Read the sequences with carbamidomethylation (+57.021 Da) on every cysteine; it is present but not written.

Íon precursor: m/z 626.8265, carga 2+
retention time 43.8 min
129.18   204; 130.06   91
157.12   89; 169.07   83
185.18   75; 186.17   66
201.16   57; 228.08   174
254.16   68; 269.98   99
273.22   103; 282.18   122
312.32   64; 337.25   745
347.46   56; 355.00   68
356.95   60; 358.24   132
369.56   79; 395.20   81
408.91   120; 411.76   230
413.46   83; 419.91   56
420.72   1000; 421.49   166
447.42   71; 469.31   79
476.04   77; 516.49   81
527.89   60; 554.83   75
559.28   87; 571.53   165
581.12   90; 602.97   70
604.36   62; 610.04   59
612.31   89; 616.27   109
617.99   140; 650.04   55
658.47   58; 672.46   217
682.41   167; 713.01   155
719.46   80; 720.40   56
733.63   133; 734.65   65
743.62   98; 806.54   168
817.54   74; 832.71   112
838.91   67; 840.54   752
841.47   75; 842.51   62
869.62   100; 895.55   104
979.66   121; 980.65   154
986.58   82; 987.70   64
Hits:
#1 [Gln->pyro-Glu]-QLGMPATGRPGGK, probability 98%
Elemental formula: C53H89N17O16S
Mass error: -0.8 ppm
Precursor neutral mass: 1251.638 Da
Ion assignments: 129.18 y(1)-18; 254.16 a(3); 282.18 b(3); 358.24 y(4); 395.20 b(4)-18; 420.72 y(9)^2; 571.53 y(6) or y(12)^2; 617.99 precursor-18^2; 672.46 y(7); 682.41 b(7); 743.62 y(8); 840.54 y(9); 841.47 y(9)+i; 895.55 b(9)

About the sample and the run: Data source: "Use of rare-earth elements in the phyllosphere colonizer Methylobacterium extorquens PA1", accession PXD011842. Taxonomy: Methylorubrum extorquens PA1. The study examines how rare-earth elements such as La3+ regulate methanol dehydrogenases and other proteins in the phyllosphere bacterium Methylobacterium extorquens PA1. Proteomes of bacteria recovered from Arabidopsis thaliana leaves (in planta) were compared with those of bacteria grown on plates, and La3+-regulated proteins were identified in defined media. Sample conditions: strain: PA1; material: bacterial cells. enzyme=trypsin. For these measurements the instrument was Orbitrap Fusion and fragmentation was done by HCD. Fragments were measured at unit resolution, so match them within 0.5 m/z.